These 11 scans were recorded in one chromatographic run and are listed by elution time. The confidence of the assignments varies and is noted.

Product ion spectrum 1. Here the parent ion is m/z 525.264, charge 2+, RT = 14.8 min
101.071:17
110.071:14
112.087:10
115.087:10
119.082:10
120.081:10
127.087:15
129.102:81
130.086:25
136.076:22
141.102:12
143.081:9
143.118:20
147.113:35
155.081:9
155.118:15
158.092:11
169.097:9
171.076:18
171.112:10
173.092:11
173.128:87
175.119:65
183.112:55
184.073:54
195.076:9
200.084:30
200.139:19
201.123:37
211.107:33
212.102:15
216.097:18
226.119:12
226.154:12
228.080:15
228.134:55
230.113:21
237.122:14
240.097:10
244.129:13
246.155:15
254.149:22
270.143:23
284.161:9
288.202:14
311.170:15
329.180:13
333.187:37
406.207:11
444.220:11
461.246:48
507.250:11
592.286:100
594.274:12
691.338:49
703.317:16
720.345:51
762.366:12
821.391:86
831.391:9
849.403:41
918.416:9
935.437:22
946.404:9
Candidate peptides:
  LNTQMQSAR as its M+1 isotope [99%]
Assigned peaks: 101.071 imm Q; 112.087 imm R-NH3; 158.092 y1-NH3+; 175.119 y1+; 200.139 a2+; 211.107 b2-NH3+; 228.134 b2+; 246.155 y2+; 311.170 b3-H2O+; 329.180 b3+; 333.187 y3+; 444.220 y4-NH3+; 461.246 y4+; 592.286 y5+; 703.317 y6-NH3+; 720.345 y6+; 821.391 y7+; 918.416 y8-NH3+; 935.437 y8+

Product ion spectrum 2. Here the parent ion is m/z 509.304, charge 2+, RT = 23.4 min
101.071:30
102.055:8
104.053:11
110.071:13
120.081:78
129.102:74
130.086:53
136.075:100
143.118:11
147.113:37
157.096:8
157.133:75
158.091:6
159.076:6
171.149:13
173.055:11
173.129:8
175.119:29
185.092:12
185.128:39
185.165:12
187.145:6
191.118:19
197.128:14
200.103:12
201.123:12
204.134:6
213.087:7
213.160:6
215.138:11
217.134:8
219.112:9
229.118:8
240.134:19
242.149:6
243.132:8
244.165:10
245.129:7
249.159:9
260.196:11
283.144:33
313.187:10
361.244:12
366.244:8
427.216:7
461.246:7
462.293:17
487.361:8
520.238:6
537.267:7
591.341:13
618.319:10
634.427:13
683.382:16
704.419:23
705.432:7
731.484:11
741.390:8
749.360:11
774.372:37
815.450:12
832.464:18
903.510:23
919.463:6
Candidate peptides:
  IAQLETTIK as its M+1 isotope [99%]
Assigned peaks: 101.071 imm Q; 102.055 imm E; 129.102 y1-H2O+; 130.086 y1-NH3+; 147.113 y1+; 157.133 a2+; 185.128 b2+; 260.196 y2+; 313.187 b3+; 361.244 y3+; 462.293 y4+; 704.419 y6+; 815.450 y7-NH3+; 903.510 y8+

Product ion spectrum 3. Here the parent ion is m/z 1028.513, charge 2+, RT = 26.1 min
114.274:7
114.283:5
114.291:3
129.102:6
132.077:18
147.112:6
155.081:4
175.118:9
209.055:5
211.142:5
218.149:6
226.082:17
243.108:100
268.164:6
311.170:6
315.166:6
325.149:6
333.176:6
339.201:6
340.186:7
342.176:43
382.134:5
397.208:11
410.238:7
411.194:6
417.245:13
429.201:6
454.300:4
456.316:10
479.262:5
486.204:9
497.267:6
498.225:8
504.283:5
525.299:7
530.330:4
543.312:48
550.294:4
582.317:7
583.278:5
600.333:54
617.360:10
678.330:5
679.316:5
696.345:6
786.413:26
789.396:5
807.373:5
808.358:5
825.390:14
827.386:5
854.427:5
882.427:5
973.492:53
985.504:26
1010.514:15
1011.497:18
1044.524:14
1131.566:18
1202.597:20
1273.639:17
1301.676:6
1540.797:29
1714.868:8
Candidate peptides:
  NQVSSPGLAASAPSGDSIGAAAK [75%]
  something unlisted [25%]
Assigned peaks: 129.102 y1-H2O+; 147.112 y1+; 155.081 int. PG; 218.149 y2+; 226.082 b2-NH3+; 243.108 b2+; 268.164 int. PGL; 315.166 int. QVS; 325.149 b3-NH3+; 339.201 int. PGLA; 342.176 b3+; 410.238 int. PGLAA; 411.194 b4-H2O+; 417.245 y5+; 429.201 b4+; 497.267 int. PGLAAS; 498.225 b5-H2O+; 530.330 y6+; 600.333 y7-NH3+; 617.360 y7+; 789.396 y9+; 854.427 b9+; 973.492 y11+; 1044.524 y12+; 1131.566 y13+; 1202.597 y14+; 1273.639 y15+; 1540.797 y18+; 1714.868 y20+

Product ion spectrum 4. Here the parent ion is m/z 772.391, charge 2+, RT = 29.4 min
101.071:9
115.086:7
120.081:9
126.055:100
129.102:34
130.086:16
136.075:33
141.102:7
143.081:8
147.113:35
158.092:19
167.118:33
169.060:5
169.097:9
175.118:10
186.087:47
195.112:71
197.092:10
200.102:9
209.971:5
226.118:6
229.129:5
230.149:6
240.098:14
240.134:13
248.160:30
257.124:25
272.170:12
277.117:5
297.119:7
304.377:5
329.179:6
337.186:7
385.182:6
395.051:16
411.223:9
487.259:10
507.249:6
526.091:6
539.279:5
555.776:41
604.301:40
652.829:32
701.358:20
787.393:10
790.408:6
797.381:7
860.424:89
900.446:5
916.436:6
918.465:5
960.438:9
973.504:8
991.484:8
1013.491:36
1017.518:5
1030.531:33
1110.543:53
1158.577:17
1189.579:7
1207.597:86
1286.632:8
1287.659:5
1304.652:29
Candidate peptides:
  AAPPPPPETFGAYTK [99%]
Assigned peaks: 115.086 a2+; 120.081 imm F; 129.102 y1-H2O+; 130.086 y1-NH3+; 136.075 imm Y; 141.102 int. AP-CO; 143.081 b2+; 147.113 y1+; 167.118 int. PP-CO; 169.097 int. AP; 195.112 int. PP; 230.149 y2-H2O+; 240.134 b3+; 248.160 y2+; 337.186 b4+; 411.223 y3+; 507.249 y9++; 539.279 y5+; 555.776 y10++; 604.301 y11++; 652.829 y12++; 701.358 y13++; 787.393 y7+; 916.436 y8+; 1013.491 y9+; 1110.543 y10+; 1189.579 y11-H2O+; 1207.597 y11+; 1286.632 y12-H2O+; 1304.652 y12+

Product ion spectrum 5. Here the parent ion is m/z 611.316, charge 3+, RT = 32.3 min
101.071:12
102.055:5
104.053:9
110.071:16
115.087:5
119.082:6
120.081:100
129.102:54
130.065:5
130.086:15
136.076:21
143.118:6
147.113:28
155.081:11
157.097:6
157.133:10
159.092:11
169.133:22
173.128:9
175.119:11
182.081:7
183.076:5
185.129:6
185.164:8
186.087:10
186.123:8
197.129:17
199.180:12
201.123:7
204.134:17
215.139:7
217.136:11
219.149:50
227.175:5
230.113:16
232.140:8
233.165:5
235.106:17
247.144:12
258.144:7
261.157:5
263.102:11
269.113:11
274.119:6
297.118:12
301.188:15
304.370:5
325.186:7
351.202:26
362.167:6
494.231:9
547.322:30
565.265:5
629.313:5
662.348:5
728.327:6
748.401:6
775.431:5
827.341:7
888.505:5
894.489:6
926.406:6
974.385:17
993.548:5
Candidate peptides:
  Q(deam)ADPHSHAVILDPVFGK [70%]
  QADPHSHAVILDPVFGK as its M+1 isotope [20%]
A deamidated peptide is hard to tell from a heavier isotope of the unmodified one.
Assigned peaks under the best match: 102.055 a1+; 110.071 imm H; 120.081 imm F; 129.102 y1-H2O+; 130.086 y1-NH3+; 147.113 y1+; 183.076 b2-H2O+; 186.123 y2-H2O+; 204.134 y2+; 351.202 y3+; 547.322 y5+; 629.313 int. PHSHAV; 662.348 y6+; 775.431 y7+; 827.341 b8-H2O+; 888.505 y8+; 926.406 b9-H2O+

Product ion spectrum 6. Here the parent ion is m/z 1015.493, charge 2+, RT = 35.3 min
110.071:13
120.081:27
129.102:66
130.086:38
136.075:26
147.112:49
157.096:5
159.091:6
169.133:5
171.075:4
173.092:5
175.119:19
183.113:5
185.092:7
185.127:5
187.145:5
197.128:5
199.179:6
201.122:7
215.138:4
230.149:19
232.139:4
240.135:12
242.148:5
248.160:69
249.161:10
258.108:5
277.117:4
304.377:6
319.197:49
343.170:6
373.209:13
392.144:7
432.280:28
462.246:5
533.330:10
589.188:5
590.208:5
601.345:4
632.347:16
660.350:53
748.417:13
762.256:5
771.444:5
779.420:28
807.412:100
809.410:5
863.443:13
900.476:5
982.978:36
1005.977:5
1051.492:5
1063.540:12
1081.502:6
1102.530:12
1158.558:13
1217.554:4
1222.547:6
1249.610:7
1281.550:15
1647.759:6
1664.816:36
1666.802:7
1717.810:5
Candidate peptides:
  RGEFGIFPM(ox)DDNTTLATK as its M+1 isotope [95%]
  RGEFGIFP(ox)MDDNTTLATK as its M+1 isotope [5%]
The fragments leave the site open.
Assigned peaks under the best match: 120.081 imm F; 129.102 y1-H2O+; 130.086 y1-NH3+; 147.112 y1+; 173.092 int. AT; 185.127 int. LA; 187.145 int. TL-CO; 197.128 int. TL-H2O; 215.138 int. TL; 230.149 y2-H2O+; 248.160 y2+; 277.117 int. EF; 319.197 y3+; 343.170 b3+; 432.280 y4+; 533.330 y5+; 589.188 int. PM(ox)DDN; 632.347 a6+; 660.350 b6+; 748.417 y7+; 779.420 a7+; 807.412 b7+; 863.443 y8+; 1005.977 prec-H2O++; 1051.492 b9+; 1102.530 b10-CH4SO+; 1158.558 y11-CH4SO+; 1217.554 b11-CH4SO+; 1222.547 y11+; 1281.550 b11+; 1717.810 b16-CH4SO+

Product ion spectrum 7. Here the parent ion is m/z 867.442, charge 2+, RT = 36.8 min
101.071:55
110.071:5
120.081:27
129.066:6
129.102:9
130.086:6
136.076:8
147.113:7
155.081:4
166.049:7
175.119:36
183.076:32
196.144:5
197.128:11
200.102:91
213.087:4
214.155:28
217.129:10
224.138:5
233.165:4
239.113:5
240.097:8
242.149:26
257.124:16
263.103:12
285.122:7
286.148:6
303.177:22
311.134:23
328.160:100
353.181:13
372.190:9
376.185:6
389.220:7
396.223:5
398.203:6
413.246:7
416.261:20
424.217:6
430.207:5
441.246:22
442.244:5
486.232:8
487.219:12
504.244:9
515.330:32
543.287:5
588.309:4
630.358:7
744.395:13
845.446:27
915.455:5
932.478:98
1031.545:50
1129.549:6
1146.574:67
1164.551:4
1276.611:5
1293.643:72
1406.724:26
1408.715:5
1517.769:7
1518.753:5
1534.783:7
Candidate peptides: no peptide assigned

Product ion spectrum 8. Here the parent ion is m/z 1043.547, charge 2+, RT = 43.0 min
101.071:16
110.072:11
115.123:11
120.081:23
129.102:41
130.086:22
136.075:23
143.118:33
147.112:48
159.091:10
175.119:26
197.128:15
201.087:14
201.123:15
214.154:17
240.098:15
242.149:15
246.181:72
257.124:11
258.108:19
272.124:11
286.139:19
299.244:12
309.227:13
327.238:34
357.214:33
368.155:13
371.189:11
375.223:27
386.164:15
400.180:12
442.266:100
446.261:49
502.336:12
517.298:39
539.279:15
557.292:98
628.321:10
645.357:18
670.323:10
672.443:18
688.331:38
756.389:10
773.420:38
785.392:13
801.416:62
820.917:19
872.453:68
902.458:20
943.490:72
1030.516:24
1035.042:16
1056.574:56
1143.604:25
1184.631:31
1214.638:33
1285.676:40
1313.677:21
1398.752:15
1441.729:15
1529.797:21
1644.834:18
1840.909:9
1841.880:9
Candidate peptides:
  K(me)AIDDMLAALQEQQAAEVK [85%]
  something unlisted [15%]
Assigned peaks: 101.071 imm Q; 115.123 a1+; 129.102 y1-H2O+; 130.086 y1-NH3+; 147.112 y1+; 197.128 b2-NH3+; 201.087 int. AE; 214.154 b2+; 240.098 int. QE-H2O; 242.149 int. LQ; 246.181 y2+; 257.124 int. QQ; 258.108 int. QE; 272.124 int. AAE; 299.244 a3+; 309.227 b3-H2O+; 327.238 b3+; 357.214 y3-H2O+; 368.155 int. QEQ-H2O; 371.189 int. LQE; 375.223 y3+; 386.164 int. QEQ; 400.180 int. QAAE; 442.266 b4+; 446.261 y4+; 517.298 y5+; 539.279 b5-H2O+; 557.292 b5+; 645.357 y6+; 670.323 b6-H2O+; 688.331 b6+; 756.389 y7-NH3+; 773.420 y7+; 785.392 b14++; 801.416 b7+; 820.917 b15++; 872.453 b8+; 902.458 y8+; 943.490 b9+; 1030.516 y9+; 1056.574 b10+; 1143.604 y10+; 1184.631 b11+; 1214.638 y11+; 1285.676 y12+; 1313.677 b12+; 1398.752 y13+; 1441.729 b13+; 1529.797 y14+; 1644.834 y15+; 1840.909 b17+

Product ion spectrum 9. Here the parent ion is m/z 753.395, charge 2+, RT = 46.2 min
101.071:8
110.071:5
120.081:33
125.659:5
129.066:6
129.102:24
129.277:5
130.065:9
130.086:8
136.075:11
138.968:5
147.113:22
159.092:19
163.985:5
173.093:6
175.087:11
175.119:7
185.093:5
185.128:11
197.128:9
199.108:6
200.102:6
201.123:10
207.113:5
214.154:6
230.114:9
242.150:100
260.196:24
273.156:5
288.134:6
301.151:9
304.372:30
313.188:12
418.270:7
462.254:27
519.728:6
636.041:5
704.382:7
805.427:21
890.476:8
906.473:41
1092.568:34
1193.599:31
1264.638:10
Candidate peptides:
  GAIATWTSE(me)ISDLK [65%]
  something unlisted [35%]
Assigned peaks: 101.071 a2+; 129.066 b2+; 129.102 y1-H2O+; 130.086 y1-NH3+; 147.113 y1+; 159.092 imm W; 173.093 int. AT; 185.128 int. AI; 201.123 int. IS; 214.154 a3+; 242.150 b3+; 260.196 y2+; 288.134 int. TW; 313.188 b4+; 462.254 y4+; 805.427 y7+; 906.473 y8+; 1092.568 y9+; 1193.599 y10+; 1264.638 y11+

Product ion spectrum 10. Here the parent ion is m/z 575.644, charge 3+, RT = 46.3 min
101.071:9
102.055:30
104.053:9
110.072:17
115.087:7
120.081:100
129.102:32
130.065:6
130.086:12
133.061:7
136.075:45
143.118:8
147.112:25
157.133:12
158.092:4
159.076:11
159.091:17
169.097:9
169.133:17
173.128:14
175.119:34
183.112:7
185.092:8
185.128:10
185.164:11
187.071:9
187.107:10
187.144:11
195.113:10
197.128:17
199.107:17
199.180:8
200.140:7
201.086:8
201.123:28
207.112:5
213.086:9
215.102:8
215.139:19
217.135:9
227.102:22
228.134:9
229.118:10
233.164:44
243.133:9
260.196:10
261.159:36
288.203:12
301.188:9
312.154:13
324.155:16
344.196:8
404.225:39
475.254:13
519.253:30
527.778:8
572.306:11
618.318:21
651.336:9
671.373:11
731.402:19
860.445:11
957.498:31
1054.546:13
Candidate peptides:
  FLVDPVPPELVD(me)SGAR [60%]
  something unlisted [40%]
Assigned peaks: 102.055 imm E; 120.081 imm F; 158.092 y1-NH3+; 175.119 y1+; 233.164 a2+; 261.159 b2+; 312.154 int. VDP; 324.155 int. PPE; 475.254 b4+; 519.253 y5+; 527.778 y10++; 572.306 b5+; 618.318 y6+; 671.373 b6+; 731.402 y7+; 860.445 y8+; 957.498 y9+; 1054.546 y10+

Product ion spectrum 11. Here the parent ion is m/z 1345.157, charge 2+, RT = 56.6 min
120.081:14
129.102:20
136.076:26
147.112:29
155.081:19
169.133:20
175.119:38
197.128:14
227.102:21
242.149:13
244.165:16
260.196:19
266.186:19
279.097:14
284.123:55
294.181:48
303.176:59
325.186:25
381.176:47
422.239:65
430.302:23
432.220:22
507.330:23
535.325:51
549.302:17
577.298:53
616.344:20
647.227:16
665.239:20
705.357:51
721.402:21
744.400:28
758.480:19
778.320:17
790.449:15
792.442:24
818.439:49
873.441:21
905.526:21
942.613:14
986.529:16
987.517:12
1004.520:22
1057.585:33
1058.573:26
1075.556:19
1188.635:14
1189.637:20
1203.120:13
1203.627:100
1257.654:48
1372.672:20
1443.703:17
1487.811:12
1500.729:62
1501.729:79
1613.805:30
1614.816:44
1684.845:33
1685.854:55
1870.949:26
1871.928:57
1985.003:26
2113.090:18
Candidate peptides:
  SDYDTTLQDYSESLD(me)ALSGAIAVLK [25%]
  SDYDTTLQDYSE(me)SLDALSGAIAVLK [10%]
  something unlisted [65%]
The fragments leave the site open.
Assigned peaks under the best match: 129.102 y1-H2O+; 136.076 imm Y; 147.112 y1+; 260.196 y2+; 430.302 y4+; 665.239 b6-H2O+; 758.480 y8+; 778.320 b7-H2O+; 942.613 y10+; 1487.811 y15+

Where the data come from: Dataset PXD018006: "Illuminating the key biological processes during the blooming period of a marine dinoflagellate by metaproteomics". Sampled organism(s): Prorocentrum donghaiense. Trypsin digestion, Strata-X C18 desalting, high-pH reversed-phase fractionation into 10 fractions, each analysed twice by nano-LC-MS/MS on a Q Exactive HF, data-dependent top-30 acquisition, label-free. Recorded for this sample: material: cells (field phytoplankton); setting: coastal sea, dinoflagellate bloom area; extract: tryptic peptides, high-pH reversed-phase fraction. For digestion, trypsin was used. Setup: Q Exactive HF, HCD.